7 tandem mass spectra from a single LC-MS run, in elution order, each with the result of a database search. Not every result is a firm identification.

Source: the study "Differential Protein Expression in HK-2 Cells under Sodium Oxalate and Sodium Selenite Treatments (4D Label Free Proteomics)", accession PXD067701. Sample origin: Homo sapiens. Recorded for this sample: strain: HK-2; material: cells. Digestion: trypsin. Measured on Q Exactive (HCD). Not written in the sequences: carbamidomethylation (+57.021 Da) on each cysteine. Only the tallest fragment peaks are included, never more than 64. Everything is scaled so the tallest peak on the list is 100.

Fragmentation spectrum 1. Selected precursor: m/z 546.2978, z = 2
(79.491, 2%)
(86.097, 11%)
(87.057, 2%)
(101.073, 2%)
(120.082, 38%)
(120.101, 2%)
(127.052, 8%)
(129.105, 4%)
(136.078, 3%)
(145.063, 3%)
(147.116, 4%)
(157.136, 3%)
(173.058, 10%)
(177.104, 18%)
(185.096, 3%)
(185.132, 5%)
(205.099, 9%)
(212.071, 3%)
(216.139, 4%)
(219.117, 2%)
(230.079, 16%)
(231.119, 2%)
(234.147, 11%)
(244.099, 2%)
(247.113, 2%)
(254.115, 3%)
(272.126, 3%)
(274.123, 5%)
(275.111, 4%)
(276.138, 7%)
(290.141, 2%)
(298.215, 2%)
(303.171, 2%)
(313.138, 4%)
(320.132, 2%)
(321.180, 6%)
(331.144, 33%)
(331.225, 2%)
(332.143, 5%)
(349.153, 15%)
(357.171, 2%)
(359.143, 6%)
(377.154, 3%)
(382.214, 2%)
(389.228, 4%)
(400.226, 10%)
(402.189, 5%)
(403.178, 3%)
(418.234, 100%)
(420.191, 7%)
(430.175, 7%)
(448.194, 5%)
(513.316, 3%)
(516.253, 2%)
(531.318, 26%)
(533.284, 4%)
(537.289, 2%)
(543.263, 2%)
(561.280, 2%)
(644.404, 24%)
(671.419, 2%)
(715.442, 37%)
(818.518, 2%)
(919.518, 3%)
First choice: no reliable match

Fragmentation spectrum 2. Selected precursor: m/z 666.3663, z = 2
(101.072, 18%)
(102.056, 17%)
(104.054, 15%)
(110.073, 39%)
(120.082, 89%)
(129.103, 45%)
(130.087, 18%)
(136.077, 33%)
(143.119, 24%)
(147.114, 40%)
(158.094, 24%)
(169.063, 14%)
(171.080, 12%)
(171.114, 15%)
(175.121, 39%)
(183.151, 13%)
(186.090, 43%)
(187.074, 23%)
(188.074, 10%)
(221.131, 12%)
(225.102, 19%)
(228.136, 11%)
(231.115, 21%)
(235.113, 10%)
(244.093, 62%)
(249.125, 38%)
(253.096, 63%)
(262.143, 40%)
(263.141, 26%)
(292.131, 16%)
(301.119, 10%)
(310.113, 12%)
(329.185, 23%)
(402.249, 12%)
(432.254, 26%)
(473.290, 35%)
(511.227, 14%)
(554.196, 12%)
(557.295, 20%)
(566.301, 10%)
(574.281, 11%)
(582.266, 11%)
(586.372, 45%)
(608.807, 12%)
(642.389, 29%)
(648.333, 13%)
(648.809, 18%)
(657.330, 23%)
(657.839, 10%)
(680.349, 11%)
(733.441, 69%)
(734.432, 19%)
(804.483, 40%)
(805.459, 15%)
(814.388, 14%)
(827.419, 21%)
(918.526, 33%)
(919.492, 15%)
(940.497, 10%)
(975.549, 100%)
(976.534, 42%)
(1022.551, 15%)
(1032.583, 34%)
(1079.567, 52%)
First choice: not identified

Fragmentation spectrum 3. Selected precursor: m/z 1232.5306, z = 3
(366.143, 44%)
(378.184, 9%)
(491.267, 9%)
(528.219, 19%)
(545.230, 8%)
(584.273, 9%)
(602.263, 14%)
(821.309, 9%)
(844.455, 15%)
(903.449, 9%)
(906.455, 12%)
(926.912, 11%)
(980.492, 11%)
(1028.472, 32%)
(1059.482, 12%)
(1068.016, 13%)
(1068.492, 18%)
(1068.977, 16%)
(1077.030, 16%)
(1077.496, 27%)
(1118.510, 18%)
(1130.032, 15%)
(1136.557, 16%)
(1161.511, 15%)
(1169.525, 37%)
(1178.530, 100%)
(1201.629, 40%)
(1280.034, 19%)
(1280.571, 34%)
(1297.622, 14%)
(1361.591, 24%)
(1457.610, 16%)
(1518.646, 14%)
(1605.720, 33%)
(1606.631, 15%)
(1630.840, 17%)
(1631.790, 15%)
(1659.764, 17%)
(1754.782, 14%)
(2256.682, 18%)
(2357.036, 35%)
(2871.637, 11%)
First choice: no reliable match

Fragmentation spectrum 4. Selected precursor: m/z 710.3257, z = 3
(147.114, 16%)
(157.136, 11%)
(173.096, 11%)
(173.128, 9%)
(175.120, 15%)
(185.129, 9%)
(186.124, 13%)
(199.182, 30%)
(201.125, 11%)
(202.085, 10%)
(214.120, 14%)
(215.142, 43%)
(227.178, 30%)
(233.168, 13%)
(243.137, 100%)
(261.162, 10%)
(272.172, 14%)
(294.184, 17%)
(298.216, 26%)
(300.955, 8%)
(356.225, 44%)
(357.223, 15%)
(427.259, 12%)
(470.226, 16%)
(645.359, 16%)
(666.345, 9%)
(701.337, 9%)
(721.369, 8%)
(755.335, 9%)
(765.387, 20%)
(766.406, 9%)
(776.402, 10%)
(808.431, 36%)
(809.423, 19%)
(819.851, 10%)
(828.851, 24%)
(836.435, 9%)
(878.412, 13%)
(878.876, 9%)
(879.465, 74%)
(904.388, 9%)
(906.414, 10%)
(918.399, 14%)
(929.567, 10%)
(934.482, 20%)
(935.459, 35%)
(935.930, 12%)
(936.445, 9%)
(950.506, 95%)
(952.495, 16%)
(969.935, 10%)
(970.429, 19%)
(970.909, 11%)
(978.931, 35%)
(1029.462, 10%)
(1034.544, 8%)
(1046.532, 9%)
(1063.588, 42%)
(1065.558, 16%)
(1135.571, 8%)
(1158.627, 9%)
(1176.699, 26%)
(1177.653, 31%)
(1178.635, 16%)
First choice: no peptide assigned

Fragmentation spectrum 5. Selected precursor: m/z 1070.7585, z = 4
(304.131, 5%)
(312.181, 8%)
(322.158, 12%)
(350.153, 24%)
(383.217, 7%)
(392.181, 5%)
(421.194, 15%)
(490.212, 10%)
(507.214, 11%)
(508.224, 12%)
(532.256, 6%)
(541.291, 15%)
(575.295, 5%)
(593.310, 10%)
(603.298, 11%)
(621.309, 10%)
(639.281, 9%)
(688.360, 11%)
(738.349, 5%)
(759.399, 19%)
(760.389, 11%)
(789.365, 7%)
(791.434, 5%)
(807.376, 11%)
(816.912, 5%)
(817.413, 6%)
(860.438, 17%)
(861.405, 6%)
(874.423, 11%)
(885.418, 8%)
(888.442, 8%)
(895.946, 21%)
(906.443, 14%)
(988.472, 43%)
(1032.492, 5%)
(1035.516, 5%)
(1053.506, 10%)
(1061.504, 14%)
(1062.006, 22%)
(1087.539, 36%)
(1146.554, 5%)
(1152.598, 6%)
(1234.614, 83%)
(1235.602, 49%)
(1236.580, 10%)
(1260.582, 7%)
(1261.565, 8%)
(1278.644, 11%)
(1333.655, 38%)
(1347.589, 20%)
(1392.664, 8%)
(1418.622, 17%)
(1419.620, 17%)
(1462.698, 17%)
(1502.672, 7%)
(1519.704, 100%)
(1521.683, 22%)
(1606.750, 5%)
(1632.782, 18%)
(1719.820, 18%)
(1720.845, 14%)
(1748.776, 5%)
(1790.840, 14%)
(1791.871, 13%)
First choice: unassigned

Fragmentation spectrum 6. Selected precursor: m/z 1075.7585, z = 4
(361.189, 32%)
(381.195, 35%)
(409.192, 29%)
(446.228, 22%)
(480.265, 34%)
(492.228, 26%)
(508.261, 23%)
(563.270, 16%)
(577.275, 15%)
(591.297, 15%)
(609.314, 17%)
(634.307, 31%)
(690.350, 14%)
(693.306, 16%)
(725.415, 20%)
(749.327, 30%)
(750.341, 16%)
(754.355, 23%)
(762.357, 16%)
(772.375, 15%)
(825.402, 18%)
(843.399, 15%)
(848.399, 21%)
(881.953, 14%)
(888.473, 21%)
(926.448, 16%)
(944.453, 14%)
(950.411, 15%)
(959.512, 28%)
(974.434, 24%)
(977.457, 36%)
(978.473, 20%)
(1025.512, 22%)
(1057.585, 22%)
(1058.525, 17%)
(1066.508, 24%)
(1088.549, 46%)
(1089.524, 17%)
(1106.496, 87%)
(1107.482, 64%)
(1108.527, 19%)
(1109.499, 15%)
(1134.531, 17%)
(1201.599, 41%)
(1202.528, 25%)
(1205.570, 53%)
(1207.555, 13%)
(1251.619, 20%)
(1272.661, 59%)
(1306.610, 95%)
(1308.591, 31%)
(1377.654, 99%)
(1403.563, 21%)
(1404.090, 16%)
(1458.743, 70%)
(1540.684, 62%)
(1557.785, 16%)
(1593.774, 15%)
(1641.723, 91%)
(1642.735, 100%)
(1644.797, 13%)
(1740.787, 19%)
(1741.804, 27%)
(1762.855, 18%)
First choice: none found

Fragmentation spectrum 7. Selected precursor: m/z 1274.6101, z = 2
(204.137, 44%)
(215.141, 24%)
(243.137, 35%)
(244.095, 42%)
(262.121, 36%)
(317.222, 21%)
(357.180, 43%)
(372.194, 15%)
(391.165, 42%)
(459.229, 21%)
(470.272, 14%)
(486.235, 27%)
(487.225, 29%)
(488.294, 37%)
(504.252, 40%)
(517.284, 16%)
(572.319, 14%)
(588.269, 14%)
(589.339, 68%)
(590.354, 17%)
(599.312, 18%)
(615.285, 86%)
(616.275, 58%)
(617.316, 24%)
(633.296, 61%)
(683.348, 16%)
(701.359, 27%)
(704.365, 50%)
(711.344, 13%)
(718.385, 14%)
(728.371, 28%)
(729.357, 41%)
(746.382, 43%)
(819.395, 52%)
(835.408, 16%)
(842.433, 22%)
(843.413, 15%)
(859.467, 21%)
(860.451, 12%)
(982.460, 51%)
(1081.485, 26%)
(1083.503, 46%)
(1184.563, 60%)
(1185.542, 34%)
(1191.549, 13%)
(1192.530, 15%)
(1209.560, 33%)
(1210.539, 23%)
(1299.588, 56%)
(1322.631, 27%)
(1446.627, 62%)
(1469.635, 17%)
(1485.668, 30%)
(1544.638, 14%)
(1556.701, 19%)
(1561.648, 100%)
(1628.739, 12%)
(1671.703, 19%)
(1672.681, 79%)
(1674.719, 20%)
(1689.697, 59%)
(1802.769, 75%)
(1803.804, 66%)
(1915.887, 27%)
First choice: no confident match